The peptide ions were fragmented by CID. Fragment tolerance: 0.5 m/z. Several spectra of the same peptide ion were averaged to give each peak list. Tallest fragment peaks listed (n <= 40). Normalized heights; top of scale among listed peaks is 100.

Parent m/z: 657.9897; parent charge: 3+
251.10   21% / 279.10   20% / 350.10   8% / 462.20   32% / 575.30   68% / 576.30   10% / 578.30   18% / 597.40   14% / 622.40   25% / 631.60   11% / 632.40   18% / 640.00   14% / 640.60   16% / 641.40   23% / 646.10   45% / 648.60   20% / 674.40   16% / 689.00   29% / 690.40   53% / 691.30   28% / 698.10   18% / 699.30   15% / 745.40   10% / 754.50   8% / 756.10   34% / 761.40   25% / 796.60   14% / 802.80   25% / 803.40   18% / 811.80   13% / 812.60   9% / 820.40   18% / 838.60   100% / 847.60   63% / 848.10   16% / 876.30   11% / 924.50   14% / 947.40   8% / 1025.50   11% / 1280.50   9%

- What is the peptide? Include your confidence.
  DYADLINAATYSVIEEGK
Estimated probability: 0.99
Other candidates: none found

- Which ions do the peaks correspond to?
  {"251.10": "a2+", "279.10": "b2+", "350.10": "b3+", "462.20": "y4+", "575.30": "y5+", "576.30": "y5+ M+1", "578.30": "b5+", "597.40": "b11-H2O++", "632.40": "y12-H2O++", "641.40": "y12++", "674.40": "y6+", "689.00": "y13-H2O++", "690.40": "b13-H2O++", "698.10": "y13++", "745.40": "y14-H2O++", "754.50": "y14++", "756.10": "b14++", "761.40": "y7+", "803.40": "y15-NH3++ or y15-H2O++", "820.40": "b15++", "838.60": "y16-H2O++", "847.60": "y16++", "924.50": "y8+", "947.40": "b9+", "1025.50": "y9+"}

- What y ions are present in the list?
  y4, y5, y6, y7, y8, y9, y12, y13, y14 and y16.

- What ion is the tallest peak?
  The ion y16-H2O++ gives the peak at m/z 838.60; it corresponds to the last 16 residues (ADLINAATYSVIEEGK), charge 2+ after loss of water.

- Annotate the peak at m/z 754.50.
  m/z 754.50 is labelled y14++, which refers to the last 14 residues (LINAATYSVIEEGK), charge 2+.